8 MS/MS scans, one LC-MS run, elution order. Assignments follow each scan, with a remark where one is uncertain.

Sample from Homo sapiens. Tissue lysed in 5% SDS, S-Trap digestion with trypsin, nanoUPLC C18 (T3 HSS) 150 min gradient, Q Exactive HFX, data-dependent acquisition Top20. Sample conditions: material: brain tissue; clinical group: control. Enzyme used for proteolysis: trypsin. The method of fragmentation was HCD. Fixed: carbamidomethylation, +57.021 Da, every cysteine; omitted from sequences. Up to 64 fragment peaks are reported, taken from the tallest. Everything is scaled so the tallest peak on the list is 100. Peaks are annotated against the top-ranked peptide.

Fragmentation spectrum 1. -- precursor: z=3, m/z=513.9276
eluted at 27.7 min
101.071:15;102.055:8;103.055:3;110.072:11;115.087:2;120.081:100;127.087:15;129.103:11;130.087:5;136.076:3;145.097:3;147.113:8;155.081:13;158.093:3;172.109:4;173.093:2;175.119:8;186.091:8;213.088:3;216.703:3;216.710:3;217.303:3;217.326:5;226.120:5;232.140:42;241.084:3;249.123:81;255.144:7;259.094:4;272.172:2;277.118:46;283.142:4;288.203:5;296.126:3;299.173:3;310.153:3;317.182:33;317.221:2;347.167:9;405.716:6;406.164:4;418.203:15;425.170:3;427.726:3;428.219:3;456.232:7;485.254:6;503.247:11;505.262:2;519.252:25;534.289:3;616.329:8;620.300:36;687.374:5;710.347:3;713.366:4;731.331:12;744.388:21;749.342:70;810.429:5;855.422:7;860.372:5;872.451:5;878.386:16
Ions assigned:
y(1) +R	175.12
y(2) +G	232.14
y(4) +SH	456.23
y(6) +Q[Deamidated]K	713.37
y(7) +P	810.43
y(7)²⁺	405.72
y(10)²⁺ +GSL	534.29
b(2) +TA	173.09
b(3) +H	310.15
y(1)-NH3	158.09
b(2)-H2O	155.08
a(2)	145.10
H immonium	110.07
Y immonium	136.08
Sequence: TAHYGSLPQ[Deamidated]KSHGR (confidence 0.80); else none of these (confidence 0.20)

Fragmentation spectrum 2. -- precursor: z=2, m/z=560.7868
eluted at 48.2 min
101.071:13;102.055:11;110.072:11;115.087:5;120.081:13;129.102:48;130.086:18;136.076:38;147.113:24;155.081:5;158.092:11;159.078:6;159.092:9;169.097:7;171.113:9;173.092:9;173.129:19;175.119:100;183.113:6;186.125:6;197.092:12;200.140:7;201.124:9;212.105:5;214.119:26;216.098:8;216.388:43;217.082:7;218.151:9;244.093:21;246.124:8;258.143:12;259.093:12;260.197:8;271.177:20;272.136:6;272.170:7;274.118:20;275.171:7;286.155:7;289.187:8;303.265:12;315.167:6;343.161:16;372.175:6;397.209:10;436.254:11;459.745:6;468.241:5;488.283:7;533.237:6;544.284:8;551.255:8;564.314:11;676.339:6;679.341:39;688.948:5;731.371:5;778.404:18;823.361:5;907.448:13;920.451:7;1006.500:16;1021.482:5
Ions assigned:
y(1) +K	147.11
y(2) +A	218.15
y(3) +A	289.19
y(4) +F	436.25
y(5) +Q	564.31
y(6) +N[Deamidated]	679.34
y(7) +V	778.40
y(8) +E	907.45
y(9) +N	1021.48
b(2) +VN	214.12
b(3) +E	343.16
y(1)-H2O	129.10
y(1)-NH3	130.09
y(2)-H2O	200.14
y(2)-NH3	201.12
y(3)-H2O	271.18
b(2)-NH3	197.09
a(2)	186.13
a(3)	315.17
Q immonium	101.07
E immonium	102.06
F immonium	120.08
Sequence: VNEVN[Deamidated]QFAAK (confidence 0.98)
Mods: deamidation on N5; Molecular formula: C49H77N13O17; Precursor error: +2.7 ppm; Matched intensity: 40%; Bonds covered: 9 of 9; Protein match: Spectrin alpha chain, non-erythrocytic 1 (SPTAN1, Q13813); Order taken from the database: none

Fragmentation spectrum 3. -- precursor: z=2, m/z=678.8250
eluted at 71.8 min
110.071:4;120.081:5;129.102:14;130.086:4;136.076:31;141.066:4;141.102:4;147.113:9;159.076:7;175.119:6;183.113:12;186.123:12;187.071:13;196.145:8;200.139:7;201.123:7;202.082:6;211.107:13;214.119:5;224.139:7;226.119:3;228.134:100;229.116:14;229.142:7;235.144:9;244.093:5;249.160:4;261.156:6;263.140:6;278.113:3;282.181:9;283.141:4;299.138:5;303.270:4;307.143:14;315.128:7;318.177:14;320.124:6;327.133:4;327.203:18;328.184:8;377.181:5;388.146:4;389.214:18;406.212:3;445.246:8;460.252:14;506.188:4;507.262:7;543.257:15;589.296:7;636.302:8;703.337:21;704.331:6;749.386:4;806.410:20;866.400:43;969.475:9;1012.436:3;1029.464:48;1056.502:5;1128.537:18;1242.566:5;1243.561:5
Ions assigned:
y(1) +K	147.11
y(2) +N	261.16
y(3) +G	318.18
y(4) +A	389.21
y(5) +A	460.25
y(6) +E	589.30
y(7) +N	703.34
y(8) +Y	866.40
y(9) +Y	1029.46
y(10) +V	1128.54
y(11) +N[Deamidated]	1243.56
b(2) +IN[Deamidated]	229.12
b(3) +V	328.18
y(1)-H2O	129.10
y(1)-NH3	130.09
y(9)-NH3	1012.44
b(2)-H2O	211.11
b(5)-H2O	636.30
a(2)	201.12
VY-CO internal	235.14
NE internal	244.09
VY internal	263.14
YN internal	278.11
YY-CO internal	299.14
NEA internal	315.13
YY internal	327.13
Y immonium	136.08
Sequence: IN[Deamidated]VYYNEAAGNK (confidence 0.70); else INVYYNEAAGNK picked at isotope +1 (confidence 0.25)
Protein match: Tubulin beta-2A chain (TUBB2A, Q13885)

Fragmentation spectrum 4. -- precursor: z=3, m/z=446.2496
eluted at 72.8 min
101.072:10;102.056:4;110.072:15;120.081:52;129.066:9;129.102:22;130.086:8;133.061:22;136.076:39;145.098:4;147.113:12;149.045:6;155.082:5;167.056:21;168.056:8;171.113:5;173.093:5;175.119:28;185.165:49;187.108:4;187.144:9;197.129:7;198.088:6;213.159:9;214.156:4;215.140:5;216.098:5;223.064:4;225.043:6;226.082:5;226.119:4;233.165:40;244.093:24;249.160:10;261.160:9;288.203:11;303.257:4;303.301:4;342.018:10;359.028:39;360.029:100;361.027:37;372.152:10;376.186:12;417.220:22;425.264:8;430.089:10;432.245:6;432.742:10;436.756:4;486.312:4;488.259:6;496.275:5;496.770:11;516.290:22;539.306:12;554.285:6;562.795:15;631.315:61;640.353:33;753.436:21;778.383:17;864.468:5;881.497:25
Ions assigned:
y(1) +R	175.12
y(2) +I	288.20
y(3) +H	425.26
y(4) +N	539.31
y(5) +T	640.35
y(6) +L	753.44
y(7) +Q	881.50
y(9)²⁺ +N[Deamidated]Q	562.80
b(2) +VL	213.16
y(7)-NH3	864.47
y(7)-H2O²⁺	432.25
y(7)-NH3²⁺	432.74
y(8)-H2O²⁺	496.28
y(8)-NH3²⁺	496.77
y(9)-NH3²⁺	554.29
a(2)	185.17
N[Deamidated]QQ internal	372.15
Q immonium	101.07
H immonium	110.07
Sequence: VLN[Deamidated]QQLTNHIR (confidence 0.90); else VLNQ[Deamidated]QLTNHIR (confidence 0.10)
Mods: deamidation on N3; Molecular formula: C57H97N19O18; Precursor error: +0.8 ppm; Matched intensity: 29%; Bonds covered: 8 of 10; Order taken from the database: V1-L2, N3-Q4

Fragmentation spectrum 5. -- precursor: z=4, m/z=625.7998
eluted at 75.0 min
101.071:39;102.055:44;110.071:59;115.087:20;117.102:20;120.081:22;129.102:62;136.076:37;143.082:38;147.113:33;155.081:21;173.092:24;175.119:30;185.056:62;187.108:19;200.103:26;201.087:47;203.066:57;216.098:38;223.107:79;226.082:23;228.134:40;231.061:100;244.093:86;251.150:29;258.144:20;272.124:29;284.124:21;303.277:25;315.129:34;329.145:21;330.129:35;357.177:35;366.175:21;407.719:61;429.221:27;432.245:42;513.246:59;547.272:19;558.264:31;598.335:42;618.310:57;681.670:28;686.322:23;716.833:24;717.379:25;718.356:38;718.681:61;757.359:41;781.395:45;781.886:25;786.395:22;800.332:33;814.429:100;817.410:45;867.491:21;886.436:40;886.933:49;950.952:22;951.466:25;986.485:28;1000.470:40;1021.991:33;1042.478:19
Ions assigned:
y(1) +K	147.11
y(4) +GVE	432.25
y(5) +D	547.27
y(6) +A	618.31
y(7) +V	717.38
y(8) +P	814.43
y(8)²⁺	407.72
y(15)²⁺	786.40
y(17)²⁺ +AE	886.44
y(18)²⁺ +E	950.95
y(19)²⁺ +A	986.49
y(20)²⁺ +A	1021.99
y(20)³⁺	681.67
b(2) +DD	231.06
b(3) +V	330.13
b(13)²⁺	686.32
y(1)-H2O	129.10
y(2)-H2O	258.14
a(2)	203.07
ADG internal	244.09
AAE internal	272.12
Q immonium	101.07
E immonium	102.06
y(17)²⁺ M+1	886.93
Sequence: DDVQAAEAEAN[Deamidated]KKDEAPVADGVEK (confidence 0.90)
Mods: deamidation on N11; Molecular formula: C103H166N28O44; Precursor error: +3.5 ppm; Matched intensity: 43%; Bonds covered: 14 of 23; Protein match: Neuromodulin (GAP43, P17677); Order taken from the database: A8-E9, A10-K13, D14-A16, G21-E23

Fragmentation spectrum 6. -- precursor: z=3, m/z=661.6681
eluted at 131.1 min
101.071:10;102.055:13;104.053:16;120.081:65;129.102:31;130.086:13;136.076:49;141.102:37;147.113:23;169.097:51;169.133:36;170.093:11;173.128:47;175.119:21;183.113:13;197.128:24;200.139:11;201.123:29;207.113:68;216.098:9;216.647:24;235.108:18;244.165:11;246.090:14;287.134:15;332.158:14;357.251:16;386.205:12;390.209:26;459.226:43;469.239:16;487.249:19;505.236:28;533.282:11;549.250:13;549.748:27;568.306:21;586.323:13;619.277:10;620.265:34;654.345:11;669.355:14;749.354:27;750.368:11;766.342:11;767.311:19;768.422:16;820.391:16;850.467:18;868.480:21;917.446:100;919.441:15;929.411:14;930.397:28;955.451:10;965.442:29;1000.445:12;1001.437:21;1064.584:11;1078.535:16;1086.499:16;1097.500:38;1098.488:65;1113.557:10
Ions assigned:
y(1) +R	175.12
y(3) +SQ	390.21
y(4) +D	505.24
y(5) +N[Deamidated]	620.27
y(7) +YF	930.40
y(8) +A	1001.44
y(9) +P	1098.49
y(9)²⁺	549.75
b(2) +TV	201.12
b(5) +TNA	487.25
b(6) +V	586.32
b(2)-H2O	183.11
b(5)-H2O	469.24
b(6)-H2O	568.31
b(8)-H2O	768.42
b(9)-NH3	868.48
a(2)	173.13
TNA internal	287.13
VTNA internal	386.21
Q immonium	101.07
F immonium	120.08
Y immonium	136.08
Sequence: TVTNAVVTVPAYFN[Deamidated]DSQR (confidence 0.85); else none of these (confidence 0.15)
Mods: deamidation on N14; Molecular formula: C87H135N23O30; Precursor error: +4.0 ppm; Matched intensity: 39%; Bonds covered: 10 of 17; Protein match: Heat shock cognate 71 kDa protein (HSPA8, P11142); Order taken from the database: T1-V2, T3-A5, V7-V9, Y12-F13, S16-Q17

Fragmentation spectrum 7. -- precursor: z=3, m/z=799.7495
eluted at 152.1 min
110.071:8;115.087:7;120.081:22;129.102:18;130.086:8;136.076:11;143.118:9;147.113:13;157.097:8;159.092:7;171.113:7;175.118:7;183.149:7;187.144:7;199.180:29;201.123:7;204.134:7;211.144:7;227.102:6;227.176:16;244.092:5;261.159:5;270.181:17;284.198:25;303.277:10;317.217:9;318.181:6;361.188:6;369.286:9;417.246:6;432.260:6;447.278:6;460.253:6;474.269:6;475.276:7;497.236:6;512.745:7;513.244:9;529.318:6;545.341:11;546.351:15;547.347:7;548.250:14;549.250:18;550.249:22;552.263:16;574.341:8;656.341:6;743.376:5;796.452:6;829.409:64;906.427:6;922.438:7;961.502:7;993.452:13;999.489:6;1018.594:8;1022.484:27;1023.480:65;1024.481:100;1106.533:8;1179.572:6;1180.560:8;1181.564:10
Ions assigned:
y(1) +K	147.11
y(2) +G	204.13
y(3) +L	317.22
y(6) +HSD	656.34
y(7) +S	743.38
y(8) +Y	906.43
y(9) +S	993.45
y(9)²⁺	497.24
y(10) +L	1106.53
y(15)²⁺	829.41
y(17)²⁺ +GE	922.44
b(2) +LL	227.18
b(3) +G	284.20
y(1)-H2O	129.10
y(1)-NH3	130.09
a(2)	199.18
PPELD internal	552.26
H immonium	110.07
Y immonium	136.08
Sequence: LLGLRGEPPELDLSYSHSDLGK picked at isotope +1 (confidence 0.90)
Mods: none; Molecular formula: C106H170N28O35; Matched intensity: 33%; Bonds covered: 12 of 21; Protein match: Myelin-associated glycoprotein (MAG, P20916); Order taken from the database: L4-R5, G6-E7, P8-D12, H17-D19

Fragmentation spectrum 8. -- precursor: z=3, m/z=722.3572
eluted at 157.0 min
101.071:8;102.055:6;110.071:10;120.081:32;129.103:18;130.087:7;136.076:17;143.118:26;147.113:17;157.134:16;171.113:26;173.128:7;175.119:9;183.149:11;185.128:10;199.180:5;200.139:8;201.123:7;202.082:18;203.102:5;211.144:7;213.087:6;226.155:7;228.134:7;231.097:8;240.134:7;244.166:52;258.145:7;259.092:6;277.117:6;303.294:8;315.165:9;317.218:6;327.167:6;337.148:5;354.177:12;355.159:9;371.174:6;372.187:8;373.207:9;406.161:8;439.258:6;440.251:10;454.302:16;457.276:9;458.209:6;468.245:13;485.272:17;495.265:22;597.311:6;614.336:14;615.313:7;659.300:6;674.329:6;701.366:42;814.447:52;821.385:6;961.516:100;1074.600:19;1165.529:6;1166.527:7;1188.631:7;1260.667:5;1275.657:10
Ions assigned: -
Sequence: not identified